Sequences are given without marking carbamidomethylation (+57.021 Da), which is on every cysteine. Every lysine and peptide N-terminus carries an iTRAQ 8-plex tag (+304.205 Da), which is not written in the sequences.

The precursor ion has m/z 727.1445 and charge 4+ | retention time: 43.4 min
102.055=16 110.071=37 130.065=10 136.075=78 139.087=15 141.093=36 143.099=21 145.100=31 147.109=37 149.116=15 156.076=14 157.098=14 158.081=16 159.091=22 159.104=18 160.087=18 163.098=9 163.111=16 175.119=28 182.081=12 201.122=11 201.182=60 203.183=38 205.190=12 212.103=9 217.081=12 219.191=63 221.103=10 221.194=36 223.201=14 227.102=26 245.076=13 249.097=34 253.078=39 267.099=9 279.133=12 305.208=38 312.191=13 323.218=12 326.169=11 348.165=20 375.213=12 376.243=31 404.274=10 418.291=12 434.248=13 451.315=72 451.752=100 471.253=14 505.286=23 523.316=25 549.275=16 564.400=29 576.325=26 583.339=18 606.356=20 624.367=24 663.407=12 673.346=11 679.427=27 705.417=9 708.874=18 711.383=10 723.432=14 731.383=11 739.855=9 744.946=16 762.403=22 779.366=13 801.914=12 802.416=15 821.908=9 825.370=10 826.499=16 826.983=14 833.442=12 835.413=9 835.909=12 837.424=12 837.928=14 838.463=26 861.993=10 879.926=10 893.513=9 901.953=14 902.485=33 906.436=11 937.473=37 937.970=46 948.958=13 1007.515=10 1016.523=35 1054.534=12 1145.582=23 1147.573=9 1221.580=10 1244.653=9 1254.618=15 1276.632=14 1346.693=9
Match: FATVDTDEAYYKDVDIK
Confidence: 0.99
PTMs: only the fixed ones | Elemental formula: C111[13C]21H205N28[15N]3O41 | Theoretical neutral mass: 2904.5525 Da | Precursor error: -1.2 ppm | Cleavages seen: 13 of 16 | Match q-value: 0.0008 | Protein: Dual specificity protein phosphatase (C7M84_018999, A0A3R7NPA3) | Location: 83-99 | Measured neutral mass: 2904.549 Da | Order taken from the database: F1-A2, T6-D7, D13-V14
Identified fragments: 102.06 [Imm-E] | 136.08 [Imm-Y] | 451.32 [y1] | 523.32 [b2] | 564.40 [y2] | 606.36 [b3-H2O] | 624.37 [b3] | 663.41 [y6 2+] | 679.43 [y3] | 705.42 [b4-H2O] | 723.43 [b4] | 744.95 [y7 2+] | 838.46 [b5] | 861.99 [y9 2+] | 893.51 [y5] | 1054.53 [b7] | 1254.62 [b9]

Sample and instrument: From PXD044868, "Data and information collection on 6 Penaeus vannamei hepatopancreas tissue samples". The analysed material came from Penaeus vannamei. Sample conditions: material: hepatopancreas; treatment: white spot syndrome virus infection; time: 12 h post infection. Digest: trypsin. Mass spectrometer: Q Exactive HF.